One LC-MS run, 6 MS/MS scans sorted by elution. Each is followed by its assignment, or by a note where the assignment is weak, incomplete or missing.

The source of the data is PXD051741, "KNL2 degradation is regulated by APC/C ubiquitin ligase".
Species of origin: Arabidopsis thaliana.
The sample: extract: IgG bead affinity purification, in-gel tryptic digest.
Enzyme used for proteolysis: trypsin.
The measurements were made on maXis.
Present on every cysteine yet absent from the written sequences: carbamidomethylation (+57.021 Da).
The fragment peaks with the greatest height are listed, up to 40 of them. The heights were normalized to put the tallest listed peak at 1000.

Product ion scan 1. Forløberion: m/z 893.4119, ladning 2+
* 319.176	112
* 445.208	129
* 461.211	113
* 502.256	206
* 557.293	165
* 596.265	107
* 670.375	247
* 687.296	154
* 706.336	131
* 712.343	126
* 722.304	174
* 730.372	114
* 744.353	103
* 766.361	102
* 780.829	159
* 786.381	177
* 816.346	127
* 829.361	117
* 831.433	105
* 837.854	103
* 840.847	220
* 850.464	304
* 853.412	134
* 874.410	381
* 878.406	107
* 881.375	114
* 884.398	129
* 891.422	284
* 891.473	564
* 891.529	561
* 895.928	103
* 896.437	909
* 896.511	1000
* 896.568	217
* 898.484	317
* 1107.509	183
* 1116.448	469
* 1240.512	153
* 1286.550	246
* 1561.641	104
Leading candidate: ILEGSGIGNEEYETM[Oxidation]K
Chance of being right: 90%
Theoretical neutral mass: 1784.8138 Da
Bond coverage: 5 of 15
Explained peaks:
mz,ion
687.296,y5
816.346,y6
1116.448,y9
1286.550,y11
557.293,b6
670.375,b7
884.398,parent-H2O++

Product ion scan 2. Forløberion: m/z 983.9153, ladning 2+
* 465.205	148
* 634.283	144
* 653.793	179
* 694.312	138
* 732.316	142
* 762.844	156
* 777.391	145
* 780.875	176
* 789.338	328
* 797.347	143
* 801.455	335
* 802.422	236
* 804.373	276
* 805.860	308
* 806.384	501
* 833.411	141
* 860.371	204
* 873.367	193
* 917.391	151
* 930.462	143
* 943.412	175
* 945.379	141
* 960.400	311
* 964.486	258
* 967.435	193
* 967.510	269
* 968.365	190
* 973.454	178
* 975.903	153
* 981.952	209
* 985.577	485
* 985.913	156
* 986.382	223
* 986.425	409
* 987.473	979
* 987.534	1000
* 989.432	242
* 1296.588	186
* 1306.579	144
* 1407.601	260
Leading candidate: STQNETQAFSNM[Oxidation]FGM[Oxidation]NK
Chance of being right: 90%
Theoretical neutral mass: 1965.8197 Da
Bond coverage: 7 of 16
Explained peaks:
mz,ion
465.205,y4
873.367,y7
960.400,y8
1306.579,y11
653.793,y11++
1407.601,y12
789.338,b7
860.371,b8
989.432,b9-H2O

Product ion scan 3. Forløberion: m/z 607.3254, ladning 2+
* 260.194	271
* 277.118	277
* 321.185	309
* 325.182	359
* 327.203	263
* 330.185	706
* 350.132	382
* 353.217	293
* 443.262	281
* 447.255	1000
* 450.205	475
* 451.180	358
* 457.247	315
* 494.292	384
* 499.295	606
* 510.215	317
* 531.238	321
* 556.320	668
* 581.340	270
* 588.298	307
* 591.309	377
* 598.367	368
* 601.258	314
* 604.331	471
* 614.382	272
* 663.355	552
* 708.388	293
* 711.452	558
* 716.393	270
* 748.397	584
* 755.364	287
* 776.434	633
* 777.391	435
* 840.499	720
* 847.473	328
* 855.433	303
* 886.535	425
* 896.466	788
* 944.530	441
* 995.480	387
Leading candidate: AVFSTSFDVIK
Chance of being right: 90%
Theoretical neutral mass: 1212.6390 Da
Bond coverage: 3 of 10
Explained peaks:
mz,ion
260.194,y2
708.388,y6
896.466,y8
604.331,y5-NH3

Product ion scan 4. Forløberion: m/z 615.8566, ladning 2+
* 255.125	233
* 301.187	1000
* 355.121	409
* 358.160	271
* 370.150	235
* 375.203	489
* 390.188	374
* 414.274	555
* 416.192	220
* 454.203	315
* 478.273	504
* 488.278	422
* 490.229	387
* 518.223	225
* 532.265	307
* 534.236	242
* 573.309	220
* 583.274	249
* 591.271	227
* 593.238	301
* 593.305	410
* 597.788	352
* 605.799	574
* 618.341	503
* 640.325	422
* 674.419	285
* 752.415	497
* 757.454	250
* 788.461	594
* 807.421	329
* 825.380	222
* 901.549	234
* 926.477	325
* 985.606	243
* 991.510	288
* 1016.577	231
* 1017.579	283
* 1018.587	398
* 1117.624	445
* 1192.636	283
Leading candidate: ITDLNFLIGPK
Chance of being right: 99%
Theoretical neutral mass: 1229.7020 Da
Bond coverage: 7 of 10
Explained peaks:
mz,ion
301.187,y3
414.274,y4
674.419,y6
788.461,y7
901.549,y8
1016.577,y9
1117.624,y10
375.203,internal LNF
490.229,internal DLNF
1017.579,y9 isotope

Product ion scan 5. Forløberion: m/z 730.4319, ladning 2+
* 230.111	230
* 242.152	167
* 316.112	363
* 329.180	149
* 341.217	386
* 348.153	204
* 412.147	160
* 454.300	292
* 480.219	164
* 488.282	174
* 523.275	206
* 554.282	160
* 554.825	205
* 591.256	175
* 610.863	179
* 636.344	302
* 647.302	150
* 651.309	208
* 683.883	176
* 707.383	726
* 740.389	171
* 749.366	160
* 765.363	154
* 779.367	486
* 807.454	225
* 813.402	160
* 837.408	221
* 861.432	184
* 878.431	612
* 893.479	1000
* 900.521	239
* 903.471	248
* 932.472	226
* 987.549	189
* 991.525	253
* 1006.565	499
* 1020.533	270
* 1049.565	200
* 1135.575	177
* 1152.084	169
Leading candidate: VIQLLSVAGGFLSR
Chance of being right: 90%
Theoretical neutral mass: 1458.8558 Da
Bond coverage: 5 of 13
Explained peaks:
mz,ion
636.344,y6
707.383,y7
893.479,y9
1006.565,y10
341.217,b3
454.300,b4

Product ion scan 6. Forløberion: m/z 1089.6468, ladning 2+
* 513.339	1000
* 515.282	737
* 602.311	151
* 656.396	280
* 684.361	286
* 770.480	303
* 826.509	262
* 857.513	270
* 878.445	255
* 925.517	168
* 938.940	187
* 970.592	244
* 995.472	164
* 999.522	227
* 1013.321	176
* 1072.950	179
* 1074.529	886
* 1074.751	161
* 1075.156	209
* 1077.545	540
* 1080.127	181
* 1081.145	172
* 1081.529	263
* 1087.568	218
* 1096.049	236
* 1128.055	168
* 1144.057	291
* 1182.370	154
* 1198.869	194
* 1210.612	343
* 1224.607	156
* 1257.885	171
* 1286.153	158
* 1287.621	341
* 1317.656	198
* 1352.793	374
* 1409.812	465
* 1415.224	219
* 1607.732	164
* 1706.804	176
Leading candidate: TTLAVGIIGPGLIGGTLLDQIR
Chance of being right: 60%
Explained peaks:
mz,ion
1352.793,y13
1409.812,y14
656.396,b7
826.509,b9
1081.145,parent-NH3++